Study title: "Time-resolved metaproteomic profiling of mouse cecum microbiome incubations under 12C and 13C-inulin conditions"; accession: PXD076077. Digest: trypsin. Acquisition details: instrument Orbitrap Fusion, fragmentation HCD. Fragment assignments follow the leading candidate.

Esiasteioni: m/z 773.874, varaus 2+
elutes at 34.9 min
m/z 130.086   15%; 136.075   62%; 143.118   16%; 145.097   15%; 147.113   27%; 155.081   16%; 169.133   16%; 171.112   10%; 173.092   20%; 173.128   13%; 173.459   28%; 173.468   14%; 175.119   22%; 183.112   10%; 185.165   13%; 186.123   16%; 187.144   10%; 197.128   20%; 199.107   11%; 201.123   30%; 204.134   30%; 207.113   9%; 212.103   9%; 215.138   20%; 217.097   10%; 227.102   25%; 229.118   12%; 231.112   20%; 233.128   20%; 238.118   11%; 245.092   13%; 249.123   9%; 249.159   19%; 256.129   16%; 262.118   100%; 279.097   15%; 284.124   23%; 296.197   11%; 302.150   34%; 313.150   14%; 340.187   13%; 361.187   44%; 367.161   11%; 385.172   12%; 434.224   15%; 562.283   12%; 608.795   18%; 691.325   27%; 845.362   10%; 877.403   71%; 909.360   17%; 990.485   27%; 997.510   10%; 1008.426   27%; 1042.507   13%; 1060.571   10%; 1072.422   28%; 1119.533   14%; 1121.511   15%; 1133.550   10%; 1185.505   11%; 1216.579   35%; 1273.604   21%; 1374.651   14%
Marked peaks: 877.403 -> y7+; 1216.579 -> y10+; 204.134 -> y2+; 691.325 -> y6+; 990.485 -> y8+; 147.113 -> y1+; 284.124 -> internal GPE; 1273.604 -> y11+; 173.092 -> b2+; 608.795 -> y10++; 186.123 -> y2-H2O+; 155.081 -> b2-H2O+; 256.129 -> b3-H2O+; 434.224 -> y4+; 145.097 -> a2+; 130.086 -> y1-NH3+; 1119.533 -> y9+; 313.150 -> b4-H2O+; 1374.651 -> y12+; 340.187 -> internal PEI; 562.283 -> y5+; 385.172 -> internal TGPE
Candidate: ATTGPEIWEQTEGK
Estimated confidence: very strong, 99%
Modified residues: none
Elemental formula: C67H103N17O25
Calculated monoisotopic mass: 1545.7311 Da
Intensity explained: 37%
Cleavages seen: 11 of 13
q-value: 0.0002
Residues the ladder does not order: A1-T2, T11-E12